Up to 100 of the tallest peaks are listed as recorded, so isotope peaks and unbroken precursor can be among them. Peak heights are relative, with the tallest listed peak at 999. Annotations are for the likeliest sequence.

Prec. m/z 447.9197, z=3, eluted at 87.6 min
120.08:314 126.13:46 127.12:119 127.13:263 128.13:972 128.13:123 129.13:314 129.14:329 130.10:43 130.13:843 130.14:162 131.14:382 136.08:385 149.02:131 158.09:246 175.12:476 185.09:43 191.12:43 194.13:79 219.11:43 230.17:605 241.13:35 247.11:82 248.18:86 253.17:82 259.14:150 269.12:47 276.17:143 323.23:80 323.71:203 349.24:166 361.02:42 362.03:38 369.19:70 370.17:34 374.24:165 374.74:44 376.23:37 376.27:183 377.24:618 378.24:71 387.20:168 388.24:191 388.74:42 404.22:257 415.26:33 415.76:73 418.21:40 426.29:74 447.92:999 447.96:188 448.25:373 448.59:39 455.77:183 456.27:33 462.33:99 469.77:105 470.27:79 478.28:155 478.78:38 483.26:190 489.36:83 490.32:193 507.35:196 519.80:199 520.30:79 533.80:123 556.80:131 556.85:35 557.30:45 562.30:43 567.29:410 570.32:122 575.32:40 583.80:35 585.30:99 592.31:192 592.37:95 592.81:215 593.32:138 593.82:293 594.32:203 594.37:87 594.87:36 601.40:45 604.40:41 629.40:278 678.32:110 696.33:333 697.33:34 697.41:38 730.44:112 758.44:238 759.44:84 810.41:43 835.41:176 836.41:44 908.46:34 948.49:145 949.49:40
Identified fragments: 175.12 -> y1 +R, 276.17 -> y2 +T, 404.22 -> y3 +Q, 567.29 -> y4 +Y, 696.33 -> y5 +E, 483.26 -> y7 2+ +LR, 377.24 -> b1 +(tmt)-F, 490.32 -> b2 +L, 323.71 -> b3 2+ +R, 388.24 -> b4 2+ +E, 469.77 -> b5 2+ +Y, 533.80 -> b6 2+ +Q, 158.09 -> y1-NH3, 259.14 -> y2-NH3, 387.20 -> y3-NH3, 678.32 -> y5-H2O, 835.41 -> y6-NH3, 418.21 -> y6-NH3 2+, 948.49 -> y7-NH3, 629.40 -> b3-NH3, 758.44 -> b4-NH3, 575.32 -> b7-H2O 2+, 349.24 -> a1, 462.33 -> a2, 447.92 -> parent 3+, 120.08 -> immonium F, 136.08 -> immonium Y, 230.17 -> intact tag, 126.13 -> reporter ion, 127.12 -> reporter ion, 127.13 -> reporter ion, 128.13 -> reporter ion, 128.13 -> reporter ion, 129.13 -> reporter ion, 129.14 -> reporter ion, 130.13 -> reporter ion, 130.14 -> reporter ion, 131.14 -> reporter ion, 378.24 -> b1 13C, 388.74 -> b4 2+ 13C, 448.25 -> parent 3+ 13C, 448.59 -> parent 3+ 13C2, 470.27 -> b5 2+ 13C, 697.33 -> y5 13C, 759.44 -> b4-NH3 13C, 836.41 -> y6-NH3 13C, 949.49 -> y7-NH3 13C
Best hit: (tmt)-FLREYQTR [almost certain]
Mods: a TMT 6/10/11-plex tag on the N-terminus
Chemical formula: C58[13C]4H97N16[15N]O16
Mass error: -2.3 ppm
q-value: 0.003
Order not fixed by the main ion series: none

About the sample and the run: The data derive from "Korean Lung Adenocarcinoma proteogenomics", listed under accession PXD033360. Sample organism: Homo sapiens. Recorded for this sample: material: lung tissue; clinical group: never-smoker lung adenocarcinoma without EGFR or ALK alteration; extract: tryptic peptides, high-pH reversed-phase fraction, global proteome; fraction: 12. Protease used: trypsin. The instrument was Q Exactive, and the fragmentation method was HCD.